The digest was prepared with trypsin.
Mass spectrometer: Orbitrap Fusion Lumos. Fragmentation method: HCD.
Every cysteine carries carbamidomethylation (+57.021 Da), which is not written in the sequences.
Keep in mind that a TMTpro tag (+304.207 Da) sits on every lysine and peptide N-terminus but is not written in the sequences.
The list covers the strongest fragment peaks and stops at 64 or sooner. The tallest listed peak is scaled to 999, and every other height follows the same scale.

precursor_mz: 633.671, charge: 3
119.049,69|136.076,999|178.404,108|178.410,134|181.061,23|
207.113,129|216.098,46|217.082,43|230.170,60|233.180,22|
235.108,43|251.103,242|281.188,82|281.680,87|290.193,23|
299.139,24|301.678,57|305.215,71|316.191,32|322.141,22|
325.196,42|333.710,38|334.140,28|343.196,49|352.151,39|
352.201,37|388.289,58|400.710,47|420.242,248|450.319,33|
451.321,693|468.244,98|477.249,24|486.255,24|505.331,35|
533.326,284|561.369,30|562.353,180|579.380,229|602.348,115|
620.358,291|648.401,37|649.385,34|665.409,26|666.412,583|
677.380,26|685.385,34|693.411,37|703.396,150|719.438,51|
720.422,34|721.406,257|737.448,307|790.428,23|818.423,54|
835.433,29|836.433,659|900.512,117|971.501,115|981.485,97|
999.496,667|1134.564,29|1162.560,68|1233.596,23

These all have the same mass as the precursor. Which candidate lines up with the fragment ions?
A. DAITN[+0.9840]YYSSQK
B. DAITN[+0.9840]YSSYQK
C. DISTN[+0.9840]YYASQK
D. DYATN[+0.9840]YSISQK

It is C, DISTN[+0.9840]YYASQK.

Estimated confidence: 99%
Explained peaks: 136.076 = imm Y, 207.113 = internal YA-CO, 216.098 = internal SQ, 217.082 = internal TN[+0.9840], 235.108 = internal YA, 281.680 = y2-NH3²⁺, 290.193 = y2²⁺, 305.215 = whole tag, 322.141 = internal YAS, 325.196 = y3-NH3²⁺, 333.710 = y3²⁺, 420.242 = b1, 451.321 = y1, 505.331 = a2, 533.326 = b2, 561.369 = y2-H2O, 562.353 = y2-NH3, 579.380 = y2, 602.348 = b3-H2O, 620.358 = b3, 648.401 = y3-H2O, 649.385 = y3-NH3, 666.412 = y3, 693.411 = a4, 703.396 = b4-H2O, 719.438 = y4-H2O, 720.422 = y4-NH3, 721.406 = b4, 737.448 = y4, 818.423 = b5-H2O, 836.433 = b5, 900.512 = y5, 971.501 = a6, 981.485 = b6-H2O, 999.496 = b6, 1134.564 = a7, 1162.560 = b7, 1233.596 = b8